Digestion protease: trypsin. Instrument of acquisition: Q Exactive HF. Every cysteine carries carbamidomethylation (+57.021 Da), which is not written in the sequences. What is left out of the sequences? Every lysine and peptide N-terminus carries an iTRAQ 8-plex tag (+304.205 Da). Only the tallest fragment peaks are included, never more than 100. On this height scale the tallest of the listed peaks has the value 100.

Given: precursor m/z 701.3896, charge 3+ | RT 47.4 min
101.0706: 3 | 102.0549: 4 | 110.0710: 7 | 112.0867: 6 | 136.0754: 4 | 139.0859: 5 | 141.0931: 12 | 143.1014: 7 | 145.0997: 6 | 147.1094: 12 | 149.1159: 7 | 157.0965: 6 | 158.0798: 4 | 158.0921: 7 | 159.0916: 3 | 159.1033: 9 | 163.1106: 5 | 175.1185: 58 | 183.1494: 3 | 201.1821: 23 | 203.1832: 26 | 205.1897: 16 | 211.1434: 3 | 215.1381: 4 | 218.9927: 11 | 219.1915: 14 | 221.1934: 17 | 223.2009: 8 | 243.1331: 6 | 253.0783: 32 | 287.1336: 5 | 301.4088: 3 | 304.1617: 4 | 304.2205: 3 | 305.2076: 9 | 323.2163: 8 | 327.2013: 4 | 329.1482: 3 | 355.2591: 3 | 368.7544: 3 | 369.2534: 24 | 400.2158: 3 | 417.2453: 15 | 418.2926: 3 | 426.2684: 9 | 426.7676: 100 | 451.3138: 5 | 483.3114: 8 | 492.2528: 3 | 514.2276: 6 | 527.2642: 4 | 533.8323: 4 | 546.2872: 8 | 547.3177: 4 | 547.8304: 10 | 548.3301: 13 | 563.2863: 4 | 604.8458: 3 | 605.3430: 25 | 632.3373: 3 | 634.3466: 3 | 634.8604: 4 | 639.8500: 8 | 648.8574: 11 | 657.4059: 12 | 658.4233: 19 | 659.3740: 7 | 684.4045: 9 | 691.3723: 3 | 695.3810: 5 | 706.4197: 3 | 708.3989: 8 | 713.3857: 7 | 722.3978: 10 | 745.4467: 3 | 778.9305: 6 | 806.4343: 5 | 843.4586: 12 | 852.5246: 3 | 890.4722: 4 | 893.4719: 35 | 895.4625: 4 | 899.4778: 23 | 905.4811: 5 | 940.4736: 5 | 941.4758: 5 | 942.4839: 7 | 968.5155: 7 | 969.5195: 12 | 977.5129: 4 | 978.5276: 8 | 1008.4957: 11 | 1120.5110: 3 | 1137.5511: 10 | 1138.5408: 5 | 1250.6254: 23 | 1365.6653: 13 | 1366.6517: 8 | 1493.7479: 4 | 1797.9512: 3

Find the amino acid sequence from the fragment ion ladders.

For the precursor at m/z 701.3896 in charge state 3+, the neutral mass is 2101.147 Da.

The y ladder begins at 19.018 (water plus a proton) and is read from the C-terminus:
y1 175.1185: +156.1007 = R
y2 304.1617: +129.0432 = E
y3 417.2453: +113.0836 = L/I
y4 546.2872: +129.0419 = E
y5 659.3740: +113.0868 = L/I
y6 806.4343: +147.0603 = F
y7 893.4719: +87.0376 = S
y8 1008.4957: +115.0238 = D
y9 1137.5511: +129.0554 = E
y10 1250.6254: +113.0743 = L/I
y11 1365.6653: +115.0399 = D
Spacing between the final y ion and MH+: 736.49 = K(+304.21) with the terminal +304.21

We match the spectrum to KDLEDSFLELER, calculated mass 2101.152 Da. The masses do not tell L from I, so that choice is not read from the ladders.

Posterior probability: 99%
Assigned peaks: 102.0549 [immonium E]; 112.0867 [immonium R-17]; 158.0921 [y1-17]; 175.1185 [y1]; 215.1381 [internal LE-28]; 243.1331 [internal LE]; 287.1336 [y2-17]; 304.1617 [y2]; 369.2534 [b1^2]; 400.2158 [y3-17]; 417.2453 [y3]; 426.7676 [b2^2]; 483.3114 [b3^2]; 546.2872 [y4]; 547.8304 [b4^2]; 548.3301 [b4^2 13C]; 605.3430 [b5^2]; 639.8500 [b6-18^2]; 648.8574 [b6^2]; 659.3740 [y5]; 695.3810 [p-18^3]; 713.3857 [b7-18^2]; 722.3978 [b7^2]; 778.9305 [b8^2]; 806.4343 [y6]; 843.4586 [b9^2]; 852.5246 [b2]; 893.4719 [y7]; 1008.4957 [y8]; 1120.5110 [y9-17]; 1137.5511 [y9]; 1250.6254 [y10]; 1365.6653 [y11]